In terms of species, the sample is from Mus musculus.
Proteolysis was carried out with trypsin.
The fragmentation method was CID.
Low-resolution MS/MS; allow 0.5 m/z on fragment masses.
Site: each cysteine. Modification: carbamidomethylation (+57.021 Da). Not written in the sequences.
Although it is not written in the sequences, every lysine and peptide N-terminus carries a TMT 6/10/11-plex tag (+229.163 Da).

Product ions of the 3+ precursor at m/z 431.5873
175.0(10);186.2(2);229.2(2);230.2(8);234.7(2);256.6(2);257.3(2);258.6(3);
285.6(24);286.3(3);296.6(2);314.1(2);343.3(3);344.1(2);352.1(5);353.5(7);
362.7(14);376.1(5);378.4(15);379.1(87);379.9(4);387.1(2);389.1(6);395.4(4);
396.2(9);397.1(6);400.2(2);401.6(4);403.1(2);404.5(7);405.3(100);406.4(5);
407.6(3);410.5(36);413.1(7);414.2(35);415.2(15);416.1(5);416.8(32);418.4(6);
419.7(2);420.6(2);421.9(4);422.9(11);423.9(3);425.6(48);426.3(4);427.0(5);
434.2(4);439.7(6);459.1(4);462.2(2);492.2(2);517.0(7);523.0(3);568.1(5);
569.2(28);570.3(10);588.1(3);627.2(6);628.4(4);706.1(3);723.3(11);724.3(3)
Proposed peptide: GQPGPGHGK (0.95)
Chemical formula: C51[13C]8H95N15[15N]2O15
Precursor mass error: -0.1 ppm
Matched intensity: 23%
Bonds covered: 5 of 8
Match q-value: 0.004
Protein: Phosphatidylinositol 4-phosphate 5-kinase type-1 gamma (Pip5k1c, O70161)
Protein positions: 48-56
Protein's organism: Mus musculus
Measured neutral mass: 1291.740 Da
Peptide ends: one end was not made by the enzyme
Residues the ladder does not order: G1-Q2, P3-G4, H7-G8
Matched peaks:
175.0(10) [?];186.2(2) [?];229.2(2) [?];230.2(8) [?];234.7(2) [?];256.6(2) [?];257.3(2) [?];258.6(3) [?];
285.6(24) [y3 2+ or b4 2+];286.3(3) [?];296.6(2) [?];314.1(2) [y4 2+];343.3(3) [?];344.1(2) [?];352.1(5) [?];353.5(7) [?];
362.7(14) [y5 2+ or b6 2+];376.1(5) [y1];378.4(15) [?];379.1(87) [?];379.9(4) [?];387.1(2) [a2];389.1(6) [?];395.4(4) [?];
396.2(9) [?];397.1(6) [?];400.2(2) [?];401.6(4) [?];403.1(2) [?];404.5(7) [?];405.3(100) [?];406.4(5) [?];
407.6(3) [?];410.5(36) [?];413.1(7) [?];414.2(35) [?];415.2(15) [?];416.1(5) [?];416.8(32) [?];418.4(6) [?];
419.7(2) [?];420.6(2) [?];421.9(4) [?];422.9(11) [?];423.9(3) [?];425.6(48) [p-H2O 3+];426.3(4) [?];427.0(5) [?];
434.2(4) [?];439.7(6) [y7 2+];459.1(4) [?];462.2(2) [?];492.2(2) [?];517.0(7) [?];523.0(3) [?];568.1(5) [?];
569.2(28) [b4];570.3(10) [y3];588.1(3) [?];627.2(6) [y4];628.4(4) [?];706.1(3) [?];723.3(11) [b6];724.3(3) [?]